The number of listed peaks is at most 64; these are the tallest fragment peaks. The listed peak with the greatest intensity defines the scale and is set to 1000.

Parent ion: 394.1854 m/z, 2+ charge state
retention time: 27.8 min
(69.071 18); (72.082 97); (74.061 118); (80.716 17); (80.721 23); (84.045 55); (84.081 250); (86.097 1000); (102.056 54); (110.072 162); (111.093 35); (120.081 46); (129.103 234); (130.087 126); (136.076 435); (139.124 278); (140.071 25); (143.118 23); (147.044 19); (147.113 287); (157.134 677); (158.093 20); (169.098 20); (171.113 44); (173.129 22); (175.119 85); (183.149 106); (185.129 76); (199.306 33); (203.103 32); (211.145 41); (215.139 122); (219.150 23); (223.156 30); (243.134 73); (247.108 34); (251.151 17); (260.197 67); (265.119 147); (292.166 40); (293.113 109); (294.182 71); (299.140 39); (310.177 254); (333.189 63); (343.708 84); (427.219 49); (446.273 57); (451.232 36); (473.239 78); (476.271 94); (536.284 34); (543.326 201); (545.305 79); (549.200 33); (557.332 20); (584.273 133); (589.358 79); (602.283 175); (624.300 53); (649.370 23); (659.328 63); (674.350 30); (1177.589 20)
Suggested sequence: YGASDFK, probability 0.90
Formula: C36H50N8O12; Theoretical neutral mass: 786.3548 Da; Error: +1.8 ppm; Bond coverage: 3 of 6; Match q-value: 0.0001; Protein: HutD family protein (FUT82_07375, A0A0B7GVX5); Residues the ladder does not order: G2-D5
Fragment annotation:
m/z 84.08: imm(K-NH3)
m/z 120.08: imm(F)
m/z 129.10: y1-H2O
m/z 130.09: y1-NH3
m/z 136.08: imm(Y)
m/z 147.11: y1
m/z 294.18: y2
m/z 624.30: y6

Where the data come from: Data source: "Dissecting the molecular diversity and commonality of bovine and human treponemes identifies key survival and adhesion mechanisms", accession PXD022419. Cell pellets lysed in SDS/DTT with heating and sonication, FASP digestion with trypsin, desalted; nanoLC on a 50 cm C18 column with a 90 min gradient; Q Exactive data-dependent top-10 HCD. Proteins were cut into peptides with trypsin. Measured on Q Exactive.